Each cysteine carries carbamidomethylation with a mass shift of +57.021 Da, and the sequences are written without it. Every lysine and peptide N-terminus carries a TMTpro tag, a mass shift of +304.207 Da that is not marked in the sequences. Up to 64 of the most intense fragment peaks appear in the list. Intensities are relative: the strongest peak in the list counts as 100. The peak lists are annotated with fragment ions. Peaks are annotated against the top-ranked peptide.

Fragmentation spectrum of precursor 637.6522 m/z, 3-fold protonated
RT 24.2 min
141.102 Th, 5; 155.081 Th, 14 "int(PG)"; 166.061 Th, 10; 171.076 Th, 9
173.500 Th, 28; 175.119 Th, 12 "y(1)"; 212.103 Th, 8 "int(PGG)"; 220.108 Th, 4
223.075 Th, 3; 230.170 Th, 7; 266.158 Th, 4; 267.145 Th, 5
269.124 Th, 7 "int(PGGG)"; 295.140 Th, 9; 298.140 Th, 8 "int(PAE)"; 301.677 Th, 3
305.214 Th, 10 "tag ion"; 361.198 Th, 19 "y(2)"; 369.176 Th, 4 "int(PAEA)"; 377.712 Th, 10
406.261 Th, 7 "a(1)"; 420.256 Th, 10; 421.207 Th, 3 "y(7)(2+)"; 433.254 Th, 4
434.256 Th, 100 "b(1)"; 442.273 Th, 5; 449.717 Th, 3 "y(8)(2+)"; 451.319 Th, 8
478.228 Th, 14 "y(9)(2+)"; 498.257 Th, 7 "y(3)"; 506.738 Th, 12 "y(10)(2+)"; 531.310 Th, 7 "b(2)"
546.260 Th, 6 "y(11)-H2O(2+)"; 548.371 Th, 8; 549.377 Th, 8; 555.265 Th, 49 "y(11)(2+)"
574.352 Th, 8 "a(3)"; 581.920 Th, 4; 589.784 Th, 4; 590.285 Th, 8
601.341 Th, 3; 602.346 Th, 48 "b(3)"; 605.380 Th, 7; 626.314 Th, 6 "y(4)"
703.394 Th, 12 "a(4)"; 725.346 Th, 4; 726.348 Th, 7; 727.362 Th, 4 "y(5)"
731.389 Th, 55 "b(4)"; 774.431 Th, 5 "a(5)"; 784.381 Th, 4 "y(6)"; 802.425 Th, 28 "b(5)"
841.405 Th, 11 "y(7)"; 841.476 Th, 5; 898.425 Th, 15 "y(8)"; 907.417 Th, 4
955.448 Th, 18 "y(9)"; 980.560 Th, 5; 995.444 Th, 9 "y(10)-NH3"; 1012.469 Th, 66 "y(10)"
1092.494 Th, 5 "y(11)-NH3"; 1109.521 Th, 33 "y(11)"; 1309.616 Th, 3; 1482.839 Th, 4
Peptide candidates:
1) EPAEAPGGGGGTQHWR (prob. 99%)
Calculated mass: 1909.9356 Da
Mass error: -0.4 ppm
Bonds covered: 15 of 15
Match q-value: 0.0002
Observed mass: 1909.935 Da

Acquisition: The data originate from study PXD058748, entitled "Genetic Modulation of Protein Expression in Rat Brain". Sample origin: Rattus norvegicus. The sample: material: whole brain. For digestion, trypsin was used. Fragmentation by HCD; spectra measured on Orbitrap Fusion.